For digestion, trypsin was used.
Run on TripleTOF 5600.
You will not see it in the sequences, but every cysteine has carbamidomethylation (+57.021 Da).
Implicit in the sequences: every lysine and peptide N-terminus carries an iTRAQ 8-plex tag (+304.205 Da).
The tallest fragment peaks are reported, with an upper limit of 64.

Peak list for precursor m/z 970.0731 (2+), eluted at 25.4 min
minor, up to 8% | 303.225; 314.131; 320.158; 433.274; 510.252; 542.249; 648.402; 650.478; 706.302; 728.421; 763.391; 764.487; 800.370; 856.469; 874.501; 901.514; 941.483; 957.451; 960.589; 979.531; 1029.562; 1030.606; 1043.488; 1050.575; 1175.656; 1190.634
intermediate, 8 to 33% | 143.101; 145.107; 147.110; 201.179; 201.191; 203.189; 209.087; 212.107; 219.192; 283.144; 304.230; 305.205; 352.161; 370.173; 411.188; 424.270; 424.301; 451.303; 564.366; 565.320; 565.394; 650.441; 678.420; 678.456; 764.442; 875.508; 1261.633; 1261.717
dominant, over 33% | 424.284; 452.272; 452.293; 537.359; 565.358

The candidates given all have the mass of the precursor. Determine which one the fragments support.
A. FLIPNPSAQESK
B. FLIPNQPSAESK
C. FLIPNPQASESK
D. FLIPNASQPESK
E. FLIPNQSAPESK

D

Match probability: 99%
Annotated peaks: 764.44 [y4], 979.53 [y6], 1050.58 [y7], 452.27 [b1], 565.36 [b2], 678.46 [b3], 960.59 [b6], 1175.66 [b8], 874.50 [y5-H2O], 1030.61 [b7-NH3], 424.28 [a1], 537.36 [a2], 650.44 [a3], 314.13 [internal-PES], 370.17 [internal-PNAS]